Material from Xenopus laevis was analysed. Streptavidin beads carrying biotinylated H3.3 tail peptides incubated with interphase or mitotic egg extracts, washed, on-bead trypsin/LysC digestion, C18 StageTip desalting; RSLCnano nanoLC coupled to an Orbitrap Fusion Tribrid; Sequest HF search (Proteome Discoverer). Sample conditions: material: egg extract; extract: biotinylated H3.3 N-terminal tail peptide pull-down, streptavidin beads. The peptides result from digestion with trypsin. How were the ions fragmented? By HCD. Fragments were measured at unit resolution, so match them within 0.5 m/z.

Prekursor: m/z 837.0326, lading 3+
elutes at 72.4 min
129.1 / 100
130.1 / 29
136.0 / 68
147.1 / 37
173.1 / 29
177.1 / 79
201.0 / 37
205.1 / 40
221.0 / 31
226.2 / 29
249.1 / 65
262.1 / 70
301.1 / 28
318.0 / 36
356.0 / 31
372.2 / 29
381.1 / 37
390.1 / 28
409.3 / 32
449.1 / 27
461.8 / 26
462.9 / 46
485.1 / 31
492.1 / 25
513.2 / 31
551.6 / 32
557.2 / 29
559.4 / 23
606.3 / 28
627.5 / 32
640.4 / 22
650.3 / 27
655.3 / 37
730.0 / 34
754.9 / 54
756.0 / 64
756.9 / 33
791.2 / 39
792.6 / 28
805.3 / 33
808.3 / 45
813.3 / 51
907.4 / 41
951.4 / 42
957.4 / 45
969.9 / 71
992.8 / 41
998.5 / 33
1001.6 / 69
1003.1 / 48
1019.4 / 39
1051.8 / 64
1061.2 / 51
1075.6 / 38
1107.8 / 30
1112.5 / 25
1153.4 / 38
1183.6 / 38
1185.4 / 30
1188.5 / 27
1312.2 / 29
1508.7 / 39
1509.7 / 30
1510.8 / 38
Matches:
1. GFGFVTFENPDDAKDAM(+15.99)MAMNGK (tentative, 55%)
2. GFGFVTFENPDDAKDAMM(+15.99)AMNGK (tentative, 45%)
Same sequence; the site is what is uncertain.
Precursor neutral mass: 2508.076 Da
Assigned peaks (first sequence):
mz,ion
129.1,y1-H2O
177.1,a2
262.1,b3
1001.6,y18++
756.0,y14++
813.3,y15++
951.4,y17++
205.1,b2
1510.8,y14
1153.4,y21++ or b21++
1183.6,y11
147.1,y1
318.0,y3
409.3,b4
557.2,y10++
606.3,b11++
301.1,y3-NH3
449.1,y4
650.3,y12++
1112.5,y10